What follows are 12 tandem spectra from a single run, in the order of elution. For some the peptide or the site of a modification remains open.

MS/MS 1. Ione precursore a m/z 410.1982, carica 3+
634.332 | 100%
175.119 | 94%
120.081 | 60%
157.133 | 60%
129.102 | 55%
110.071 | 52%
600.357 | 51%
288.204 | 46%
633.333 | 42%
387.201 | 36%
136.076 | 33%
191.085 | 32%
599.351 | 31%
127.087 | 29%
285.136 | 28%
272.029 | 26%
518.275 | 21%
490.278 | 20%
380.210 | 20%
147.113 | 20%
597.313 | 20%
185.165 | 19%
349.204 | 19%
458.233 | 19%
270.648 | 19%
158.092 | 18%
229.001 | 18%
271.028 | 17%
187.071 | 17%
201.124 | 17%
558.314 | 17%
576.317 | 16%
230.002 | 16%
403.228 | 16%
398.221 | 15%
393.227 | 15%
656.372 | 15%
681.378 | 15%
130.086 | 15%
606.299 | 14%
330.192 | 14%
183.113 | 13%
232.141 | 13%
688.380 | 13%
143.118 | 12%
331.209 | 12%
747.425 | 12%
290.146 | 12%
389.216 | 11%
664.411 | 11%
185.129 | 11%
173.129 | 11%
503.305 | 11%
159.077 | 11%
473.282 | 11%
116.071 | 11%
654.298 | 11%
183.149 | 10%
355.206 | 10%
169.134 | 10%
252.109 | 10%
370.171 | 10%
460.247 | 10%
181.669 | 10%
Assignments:
ion	m/z
y1	175.119
immonium F	120.081
immonium H	110.071
y3	387.201
b2	285.136
b3-H2O	380.210
y4	458.233
y1-NH3	158.092
b3	398.221
y2	290.146
internal FIQ	389.216
y3-NH3	370.171
Top hit: HFIQEDAPDR isolated at M+1 (firm)
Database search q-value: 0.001; Measured neutral mass: 1227.573 Da (M+1 peak); Stretches of unproven order: H1-F2, Q4-D6

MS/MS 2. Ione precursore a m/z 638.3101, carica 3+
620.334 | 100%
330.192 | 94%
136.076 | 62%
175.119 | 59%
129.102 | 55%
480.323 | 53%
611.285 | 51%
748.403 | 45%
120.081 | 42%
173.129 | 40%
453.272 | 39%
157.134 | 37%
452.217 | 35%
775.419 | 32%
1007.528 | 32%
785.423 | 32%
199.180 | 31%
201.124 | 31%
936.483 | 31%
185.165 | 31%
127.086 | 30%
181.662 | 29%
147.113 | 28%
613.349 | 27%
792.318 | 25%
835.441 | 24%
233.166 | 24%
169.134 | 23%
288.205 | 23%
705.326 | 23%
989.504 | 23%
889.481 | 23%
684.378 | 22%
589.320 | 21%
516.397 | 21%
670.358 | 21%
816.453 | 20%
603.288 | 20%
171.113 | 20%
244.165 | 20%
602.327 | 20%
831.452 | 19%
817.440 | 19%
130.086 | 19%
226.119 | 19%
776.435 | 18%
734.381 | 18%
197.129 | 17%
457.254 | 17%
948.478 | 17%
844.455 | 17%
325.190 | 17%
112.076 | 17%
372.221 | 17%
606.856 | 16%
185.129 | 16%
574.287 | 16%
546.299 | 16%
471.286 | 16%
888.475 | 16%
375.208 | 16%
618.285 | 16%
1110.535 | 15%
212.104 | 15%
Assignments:
ion	m/z
y1-H2O	129.102
y7	748.403
immonium F	120.081
y10	1007.528
y2-NH3	201.124
y9	936.483
y1	147.113
b8	792.318
y8	835.441
y10-H2O	989.504
y8-H2O	817.440
y1-NH3	130.086
Top hit: GSM(ox)NVTDALATSPNTAFAK isolated at M+1 (good)
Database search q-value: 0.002; Measured neutral mass: 1911.908 Da (M+1 peak); Stretches of unproven order: G1-A8, P13-A18

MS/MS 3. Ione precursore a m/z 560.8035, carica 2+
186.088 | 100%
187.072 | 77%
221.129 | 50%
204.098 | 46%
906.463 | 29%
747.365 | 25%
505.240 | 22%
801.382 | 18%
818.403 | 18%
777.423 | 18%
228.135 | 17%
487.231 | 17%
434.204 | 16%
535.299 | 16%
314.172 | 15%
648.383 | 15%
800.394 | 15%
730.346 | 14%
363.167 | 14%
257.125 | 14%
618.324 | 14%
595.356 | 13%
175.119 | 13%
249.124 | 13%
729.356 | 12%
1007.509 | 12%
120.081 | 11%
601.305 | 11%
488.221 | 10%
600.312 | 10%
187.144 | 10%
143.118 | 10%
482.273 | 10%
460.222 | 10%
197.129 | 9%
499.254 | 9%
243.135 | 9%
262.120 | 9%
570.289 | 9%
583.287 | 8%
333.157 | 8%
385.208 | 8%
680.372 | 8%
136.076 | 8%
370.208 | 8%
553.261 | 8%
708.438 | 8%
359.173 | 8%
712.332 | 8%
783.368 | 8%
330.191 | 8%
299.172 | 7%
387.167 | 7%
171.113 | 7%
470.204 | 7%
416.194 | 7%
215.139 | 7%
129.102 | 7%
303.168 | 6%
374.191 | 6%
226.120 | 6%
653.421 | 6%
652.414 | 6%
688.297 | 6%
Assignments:
ion	m/z
y7	906.463
y6	777.423
y4	535.299
y5	648.383
y1	175.119
y8	1007.509
a2	187.144
b2-H2O	197.129
b2	215.139
Top hit: LTEELAW(kyn)VR (tentative)
Measured neutral mass: 1119.592 Da

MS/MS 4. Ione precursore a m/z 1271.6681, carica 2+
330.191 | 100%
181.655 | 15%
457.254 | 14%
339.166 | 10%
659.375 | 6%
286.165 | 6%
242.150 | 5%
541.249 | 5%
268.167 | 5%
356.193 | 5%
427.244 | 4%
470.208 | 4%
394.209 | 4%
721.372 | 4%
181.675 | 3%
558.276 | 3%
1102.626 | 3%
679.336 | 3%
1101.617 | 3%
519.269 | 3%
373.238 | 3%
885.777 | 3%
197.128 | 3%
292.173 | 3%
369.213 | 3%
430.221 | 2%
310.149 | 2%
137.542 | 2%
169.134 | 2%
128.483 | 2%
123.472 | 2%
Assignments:
ion	m/z
b3-NH3	339.166
b2	242.150
b5-NH3	541.249
b3	356.193
b4-NH3	470.208
y7	721.372
b5	558.276
y11 iso1	1102.626
y11	1101.617
Top hit: QLNMAQIITSAGPDPVAITTESVGK isolated at M+1 (good)
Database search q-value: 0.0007; Measured neutral mass: 2541.322 Da (M+1 peak); Stretches of unproven order: Q1-L2, M4-A5, Q6-D14, P15-I18, T19-K25

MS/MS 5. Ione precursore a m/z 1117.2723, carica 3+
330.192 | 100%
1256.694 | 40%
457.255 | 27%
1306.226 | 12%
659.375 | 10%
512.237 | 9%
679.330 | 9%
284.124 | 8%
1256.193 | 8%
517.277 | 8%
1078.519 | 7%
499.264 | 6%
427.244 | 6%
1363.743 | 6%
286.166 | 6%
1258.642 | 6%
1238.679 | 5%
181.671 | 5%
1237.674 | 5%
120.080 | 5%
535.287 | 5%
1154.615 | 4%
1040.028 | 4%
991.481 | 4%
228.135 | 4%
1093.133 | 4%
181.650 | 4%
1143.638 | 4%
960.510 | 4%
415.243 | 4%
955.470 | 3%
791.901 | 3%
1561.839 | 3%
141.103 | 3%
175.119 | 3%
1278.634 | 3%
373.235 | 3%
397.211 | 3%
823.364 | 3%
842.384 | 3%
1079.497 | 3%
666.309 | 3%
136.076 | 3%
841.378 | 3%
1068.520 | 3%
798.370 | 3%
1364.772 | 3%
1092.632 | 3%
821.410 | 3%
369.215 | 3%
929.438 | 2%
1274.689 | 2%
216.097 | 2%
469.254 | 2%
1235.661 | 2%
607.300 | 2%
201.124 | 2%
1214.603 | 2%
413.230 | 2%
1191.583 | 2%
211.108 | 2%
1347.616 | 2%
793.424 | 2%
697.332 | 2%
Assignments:
ion	m/z
y23^2 iso1	1256.694
y23^2	1256.193
y11 iso1	1238.679
y11	1237.674
immonium F	120.080
b2	228.135
y20^2 iso1	1093.133
y1	175.119
immonium Y	136.076
y20^2	1092.632
b8-NH3	821.410
b2-NH3	211.108
Top hit: VQPADIDVPETPARPVLVVDFGAQYAQLIAR isolated at M+1 (tentative); alternatively VQPADIDVPETPARPVLVVDFGAQ(deam)YAQLIAR (speculative)
Measured neutral mass: 3348.795 Da (M+1 peak)

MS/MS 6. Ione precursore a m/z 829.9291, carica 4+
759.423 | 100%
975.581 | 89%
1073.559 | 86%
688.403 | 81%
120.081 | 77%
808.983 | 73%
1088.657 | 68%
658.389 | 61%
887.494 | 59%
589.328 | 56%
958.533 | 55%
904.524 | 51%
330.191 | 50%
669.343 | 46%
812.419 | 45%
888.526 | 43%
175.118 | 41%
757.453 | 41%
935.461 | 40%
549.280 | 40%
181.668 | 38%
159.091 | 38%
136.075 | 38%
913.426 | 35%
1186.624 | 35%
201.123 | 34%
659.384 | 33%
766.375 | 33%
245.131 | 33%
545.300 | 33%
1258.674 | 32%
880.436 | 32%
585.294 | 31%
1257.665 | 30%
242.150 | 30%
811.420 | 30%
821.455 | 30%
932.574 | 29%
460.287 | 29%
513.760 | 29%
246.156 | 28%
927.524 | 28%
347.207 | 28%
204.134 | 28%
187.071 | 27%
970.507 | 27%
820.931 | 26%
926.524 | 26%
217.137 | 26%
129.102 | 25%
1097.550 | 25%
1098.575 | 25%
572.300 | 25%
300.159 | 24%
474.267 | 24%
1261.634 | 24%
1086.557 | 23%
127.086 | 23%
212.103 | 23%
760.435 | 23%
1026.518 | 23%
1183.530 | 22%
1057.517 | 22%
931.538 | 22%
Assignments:
ion	m/z
immonium F	120.081
y6	658.389
y8-NH3	887.494
y8	904.524
y1	175.118
y7	757.453
b17^2	935.461
y5	545.300
b2	242.150
b7	821.455
y2	246.156
y4	474.267
Top hit: IQHVELTDKATSMSEAQLADEIFVIADLAR isolated at M+2 (good)
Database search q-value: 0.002; Measured neutral mass: 3315.687 Da (M+2 peak); Stretches of unproven order: I1-Q2, H3-T7, D8-Q17, L18-I22, D27-L28

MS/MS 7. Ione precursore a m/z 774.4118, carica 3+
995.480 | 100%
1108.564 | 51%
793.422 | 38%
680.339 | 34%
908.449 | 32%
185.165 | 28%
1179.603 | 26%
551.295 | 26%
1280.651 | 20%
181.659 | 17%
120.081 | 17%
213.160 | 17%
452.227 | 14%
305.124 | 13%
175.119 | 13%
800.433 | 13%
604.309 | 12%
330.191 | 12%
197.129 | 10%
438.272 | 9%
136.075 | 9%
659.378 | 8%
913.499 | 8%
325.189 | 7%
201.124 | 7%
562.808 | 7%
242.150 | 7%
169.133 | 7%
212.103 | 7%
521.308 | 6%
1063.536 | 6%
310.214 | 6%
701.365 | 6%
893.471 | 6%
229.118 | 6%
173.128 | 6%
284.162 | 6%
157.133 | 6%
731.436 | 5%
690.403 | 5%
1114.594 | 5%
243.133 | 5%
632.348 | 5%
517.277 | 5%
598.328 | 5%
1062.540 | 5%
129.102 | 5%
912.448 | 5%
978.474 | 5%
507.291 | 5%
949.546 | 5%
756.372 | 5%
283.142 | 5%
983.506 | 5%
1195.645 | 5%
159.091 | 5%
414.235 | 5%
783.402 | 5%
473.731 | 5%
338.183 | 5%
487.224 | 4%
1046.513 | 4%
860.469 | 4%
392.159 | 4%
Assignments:
ion	m/z
y8	995.480
y9	1108.564
y6	793.422
y5	680.339
y7	908.449
a2	185.165
y10	1179.603
y4	551.295
y11	1280.651
b2	213.160
y3	452.227
internal NW(kyn)	305.124
y1	175.119
b7	800.433
b5	604.309
internal PV	197.129
internal PVLQ	438.272
immonium Y	136.075
internal IS	201.124
internal LQ	242.150
internal PV-CO	169.133
internal PVL	310.214
b6	701.365
internal DL	229.118
internal IS-CO	173.128
internal SPV	284.162
internal LE	243.133
b4	517.277
b11-H2O	1195.645
immonium W	159.091
internal LQTA	414.235
b7-NH3	783.402
y2	338.183
internal NW(kyn)S	392.159
Top hit: LVNW(kyn)SPVLQTAISDLEVNYR (good)
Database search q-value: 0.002; Measured neutral mass: 2320.214 Da; Stretches of unproven order: L1-V2, N3-W4, L8-Q9

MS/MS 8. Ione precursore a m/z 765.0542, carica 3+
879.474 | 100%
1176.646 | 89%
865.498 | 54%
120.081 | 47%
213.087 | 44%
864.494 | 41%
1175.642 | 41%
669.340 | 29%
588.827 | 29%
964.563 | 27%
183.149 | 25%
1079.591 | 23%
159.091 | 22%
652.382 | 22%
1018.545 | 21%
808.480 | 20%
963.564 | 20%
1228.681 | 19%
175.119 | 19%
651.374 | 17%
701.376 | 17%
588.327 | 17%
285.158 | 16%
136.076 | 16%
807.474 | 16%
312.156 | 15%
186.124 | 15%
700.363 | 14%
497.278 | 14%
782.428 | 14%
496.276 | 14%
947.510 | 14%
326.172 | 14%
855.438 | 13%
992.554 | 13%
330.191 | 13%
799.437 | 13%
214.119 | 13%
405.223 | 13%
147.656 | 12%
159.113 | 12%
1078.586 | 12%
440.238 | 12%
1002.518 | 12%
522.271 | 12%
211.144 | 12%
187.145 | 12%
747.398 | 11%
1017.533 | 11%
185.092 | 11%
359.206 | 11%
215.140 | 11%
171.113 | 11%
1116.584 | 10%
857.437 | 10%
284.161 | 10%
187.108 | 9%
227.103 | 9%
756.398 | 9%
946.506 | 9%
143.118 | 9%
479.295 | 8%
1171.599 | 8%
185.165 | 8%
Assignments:
ion	m/z
y7	879.474
immonium F	120.081
y5	669.340
immonium W	159.091
y1	175.119
b3	285.158
immonium Y	136.076
a2	186.124
b8	782.428
y5-H2O^2	326.172
y8	992.554
b2	214.119
y7^2	440.238
y4	522.271
y3	359.206
Top hit: NVALAAEIC(cam)DGWLPIFYSPR isolated at M+1 (good)
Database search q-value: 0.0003; Measured neutral mass: 2292.141 Da (M+1 peak); Stretches of unproven order: N1-V2, L4-I8, C9-W12, P14-I15, S18-P19

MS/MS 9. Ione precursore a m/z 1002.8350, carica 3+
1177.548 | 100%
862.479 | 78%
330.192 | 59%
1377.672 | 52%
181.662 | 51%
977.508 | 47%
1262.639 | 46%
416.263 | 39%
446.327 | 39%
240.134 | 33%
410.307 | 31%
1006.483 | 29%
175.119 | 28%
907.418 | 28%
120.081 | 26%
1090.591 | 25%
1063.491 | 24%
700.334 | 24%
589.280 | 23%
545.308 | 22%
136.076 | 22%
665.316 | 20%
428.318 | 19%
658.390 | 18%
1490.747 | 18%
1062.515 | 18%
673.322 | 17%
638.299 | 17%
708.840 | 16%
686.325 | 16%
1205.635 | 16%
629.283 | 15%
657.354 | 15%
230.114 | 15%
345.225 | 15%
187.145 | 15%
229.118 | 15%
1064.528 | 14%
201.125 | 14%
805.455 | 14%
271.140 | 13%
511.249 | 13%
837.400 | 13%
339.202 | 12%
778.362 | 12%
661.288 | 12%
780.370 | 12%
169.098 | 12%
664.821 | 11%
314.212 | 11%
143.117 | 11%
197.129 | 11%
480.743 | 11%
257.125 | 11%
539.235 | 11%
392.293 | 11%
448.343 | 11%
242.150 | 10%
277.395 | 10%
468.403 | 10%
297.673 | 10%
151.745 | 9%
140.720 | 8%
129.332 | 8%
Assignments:
ion	m/z
b10	1177.548
y8	862.479
y13	1377.672
y9	977.508
y12	1262.639
y4	416.263
internal PAA	240.134
b8	1006.483
y1	175.119
b7	907.418
immonium F	120.081
y10	1090.591
b9	1063.491
b13-NH3^2	700.334
b10^2	589.280
y5	545.308
immonium Y	136.076
y6	658.390
y14	1490.747
b12^2	673.322
b13^2	708.840
y11	1205.635
b11-NH3^2	629.283
y3	345.225
b2	229.118
a2	201.125
y7	805.455
internal VGN	271.140
internal PAAV	339.202
b6	778.362
internal PA	169.098
b12-NH3^2	664.821
y9-NH3^2	480.743
internal AAV	242.150
Top hit: DLRTEYEVGNPAAVLDGDLDGFLEAGIR isolated at M+1 (firm)
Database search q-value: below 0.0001; Measured neutral mass: 3005.483 Da (M+1 peak); Stretches of unproven order: D1-L2, R3-Y6, P11-A12, G26-I27

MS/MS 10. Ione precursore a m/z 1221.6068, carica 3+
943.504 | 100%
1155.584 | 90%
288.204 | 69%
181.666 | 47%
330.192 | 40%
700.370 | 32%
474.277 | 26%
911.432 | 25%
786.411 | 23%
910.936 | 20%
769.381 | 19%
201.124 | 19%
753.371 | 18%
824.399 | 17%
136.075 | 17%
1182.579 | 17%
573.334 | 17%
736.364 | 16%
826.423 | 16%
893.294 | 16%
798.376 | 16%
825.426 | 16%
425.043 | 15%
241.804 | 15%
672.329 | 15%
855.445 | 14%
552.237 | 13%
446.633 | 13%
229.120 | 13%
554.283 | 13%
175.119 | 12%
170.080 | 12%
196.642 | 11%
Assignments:
ion	m/z
y9	943.504
y11	1155.584
y2	288.204
y18^2 iso1	911.432
y18^2	910.936
y15^2	769.381
a2	201.124
b7	753.371
b8	824.399
immonium Y	136.075
b11	1182.579
y5	573.334
b7-NH3	736.364
b5-NH3	552.237
b2	229.120
y1	175.119
Top hit: DLENPLAAVQMGLIYVNPEGPNGNPDPMAAAVDIR isolated at M+1 (fair); alternatively DLENPLAAVEMGLIYVNPEGPNGNPDPMAAAVDIR (speculative)
Measured neutral mass: 3661.799 Da (M+1 peak)

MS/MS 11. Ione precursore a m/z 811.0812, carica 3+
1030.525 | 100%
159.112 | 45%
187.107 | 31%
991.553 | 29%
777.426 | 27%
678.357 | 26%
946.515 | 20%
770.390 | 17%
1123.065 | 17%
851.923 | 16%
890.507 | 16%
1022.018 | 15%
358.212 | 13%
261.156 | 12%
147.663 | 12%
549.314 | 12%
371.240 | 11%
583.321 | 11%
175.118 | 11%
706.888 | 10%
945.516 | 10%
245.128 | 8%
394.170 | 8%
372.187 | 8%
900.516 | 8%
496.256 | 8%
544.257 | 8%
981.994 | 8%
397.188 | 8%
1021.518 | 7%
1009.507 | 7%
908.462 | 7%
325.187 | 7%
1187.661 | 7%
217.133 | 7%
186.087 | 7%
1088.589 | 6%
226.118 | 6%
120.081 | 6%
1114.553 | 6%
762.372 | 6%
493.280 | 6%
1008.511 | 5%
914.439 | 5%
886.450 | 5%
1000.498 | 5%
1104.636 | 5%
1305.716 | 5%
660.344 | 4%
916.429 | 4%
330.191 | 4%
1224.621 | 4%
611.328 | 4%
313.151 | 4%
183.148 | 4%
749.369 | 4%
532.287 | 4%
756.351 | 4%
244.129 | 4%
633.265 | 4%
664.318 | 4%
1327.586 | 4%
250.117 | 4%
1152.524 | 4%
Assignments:
ion	m/z
y17^2	1030.525
a2	159.112
b2	187.107
y8	991.553
y6	777.426
y5	678.357
y13^2	770.390
y19^2	1123.065
y14^2	851.923
y7	890.507
y17-NH3^2	1022.018
internal PFL	358.212
y4	549.314
y1	175.118
internal PF	245.128
b4	372.187
y16^2	981.994
y17-H2O^2	1021.518
y15^2	908.462
internal PF-CO	217.133
internal GQ	186.087
b3-H2O	226.118
immonium F	120.081
y19-NH3^2	1114.553
y9	1104.636
y11	1305.716
y5-H2O	660.344
y4-NH3	532.287
b3	244.129
b12	1327.586
Top hit: SVGQPFLYPDNSLTLVENFLR plus a sodium ion in place of a proton (+21.982 Da), site not determined (good)
Measured neutral mass: 2430.222 Da

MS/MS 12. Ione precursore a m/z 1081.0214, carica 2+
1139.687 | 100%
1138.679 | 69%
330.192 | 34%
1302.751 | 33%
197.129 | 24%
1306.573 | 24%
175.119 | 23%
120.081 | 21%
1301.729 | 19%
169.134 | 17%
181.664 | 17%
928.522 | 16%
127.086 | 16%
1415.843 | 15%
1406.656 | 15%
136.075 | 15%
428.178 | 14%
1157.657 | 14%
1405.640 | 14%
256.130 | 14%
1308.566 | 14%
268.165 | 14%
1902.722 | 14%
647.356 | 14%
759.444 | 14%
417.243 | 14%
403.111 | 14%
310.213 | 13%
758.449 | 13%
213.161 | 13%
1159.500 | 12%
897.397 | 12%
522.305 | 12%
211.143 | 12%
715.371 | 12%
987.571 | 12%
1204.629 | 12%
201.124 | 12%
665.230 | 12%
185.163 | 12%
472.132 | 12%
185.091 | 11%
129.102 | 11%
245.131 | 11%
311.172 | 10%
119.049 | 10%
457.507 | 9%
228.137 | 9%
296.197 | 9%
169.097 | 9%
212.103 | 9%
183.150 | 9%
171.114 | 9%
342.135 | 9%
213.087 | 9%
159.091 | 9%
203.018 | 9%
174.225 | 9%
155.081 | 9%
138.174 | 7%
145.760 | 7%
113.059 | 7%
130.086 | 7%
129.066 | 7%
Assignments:
ion	m/z
y10	1306.573
y1	175.119
immonium F	120.081
b5-H2O	428.178
y11	1405.640
y9	1159.500
y7	897.397
y4	522.305
Top hit: ASEGTPVIVFFDEMDSIFR isolated at M+1 (good)
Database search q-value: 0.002; Measured neutral mass: 2160.028 Da (M+1 peak); Stretches of unproven order: A1-I8, F11-D12, E13-D15, S16-F18

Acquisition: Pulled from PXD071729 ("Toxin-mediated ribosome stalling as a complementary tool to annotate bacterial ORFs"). Species: Mycobacterium tuberculosis H37Rv. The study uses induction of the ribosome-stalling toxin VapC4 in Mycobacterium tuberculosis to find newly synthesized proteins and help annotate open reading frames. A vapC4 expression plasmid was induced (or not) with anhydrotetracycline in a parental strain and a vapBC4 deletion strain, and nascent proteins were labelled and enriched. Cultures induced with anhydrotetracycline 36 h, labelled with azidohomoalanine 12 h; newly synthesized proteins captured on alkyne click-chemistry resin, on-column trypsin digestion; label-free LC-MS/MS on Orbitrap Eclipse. Enzyme: trypsin. The spectra were recorded on Orbitrap Eclipse.